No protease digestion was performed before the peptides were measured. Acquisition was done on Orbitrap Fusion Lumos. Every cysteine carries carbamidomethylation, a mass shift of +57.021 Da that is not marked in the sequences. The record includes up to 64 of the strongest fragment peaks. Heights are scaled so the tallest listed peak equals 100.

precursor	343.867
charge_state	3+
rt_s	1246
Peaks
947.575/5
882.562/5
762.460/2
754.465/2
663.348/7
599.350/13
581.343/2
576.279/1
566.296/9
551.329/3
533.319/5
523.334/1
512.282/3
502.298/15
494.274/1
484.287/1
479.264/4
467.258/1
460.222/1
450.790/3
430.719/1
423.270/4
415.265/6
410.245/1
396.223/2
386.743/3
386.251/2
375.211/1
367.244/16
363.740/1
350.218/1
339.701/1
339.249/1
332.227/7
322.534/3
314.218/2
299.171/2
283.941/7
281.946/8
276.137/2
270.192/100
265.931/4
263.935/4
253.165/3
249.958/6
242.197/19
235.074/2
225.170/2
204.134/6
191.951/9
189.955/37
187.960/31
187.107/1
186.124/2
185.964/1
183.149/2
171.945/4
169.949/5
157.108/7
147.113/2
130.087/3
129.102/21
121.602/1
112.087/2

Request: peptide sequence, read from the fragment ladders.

The 3+ precursor at m/z 343.867 corresponds to a neutral mass of 1028.579 Da.

y series from the C-terminal end, starting value H2O + H+ (19.018):
y1 147.113: +128.095 = K
y2 204.134: +57.021 = G
y3 332.227: +128.093 = K
y4 479.264: +147.037 = M(+15.99)
y5 566.296: +87.032 = S
y6 663.348: +97.052 = P
Beyond the last y ion, up to the whole peptide (MH+): 366.24 = a gap, not read here

b ions read from the N-terminal end; the starting point is a proton (1.007):
b2 270.192: +269.185 = maybe L/I + R; order not shown
b3 367.244: +97.052 = P
b5 551.329: +184.085 = maybe P + S; order not shown

These steps get as far as [269.185 Da]PPSM(ox)KGK, leaving the gaps open.

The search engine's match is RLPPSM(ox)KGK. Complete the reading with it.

269.185 Da is RL, whose residues add up to 269.185.
Its calculated mass is 1028.580 Da, and the precursor gives 1028.579.

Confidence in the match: 99%
Fragment annotation: 147.113: y(1) | 204.134: y(2) | 332.227: y(3) | 479.264: y(4) | 566.296: y(5) | 663.348: y(6) | 270.192: b(2) | 367.244: b(3) | 551.329: b(5) | 129.102: y(1)-H2O | 130.087: y(1)-NH3 | 186.124: y(2)-H2O | 187.107: y(2)-NH3 | 314.218: y(3)-H2O | 415.265: y(4)-CH4SO | 502.298: y(5)-CH4SO | 599.350: y(6)-CH4SO | 253.165: b(2)-NH3 | 350.218: b(3)-NH3 | 533.319: b(5)-H2O | 762.460: b(7)-CH4SO | 242.197: a(2) | 339.249: a(3) | 523.334: a(5) | 322.534: precursor-CH4SO^3 | 235.074: internal-SM(ox) | 276.137: internal-M(ox)K | 460.222: internal-PSM(ox)K | 112.087: immonium R-NH3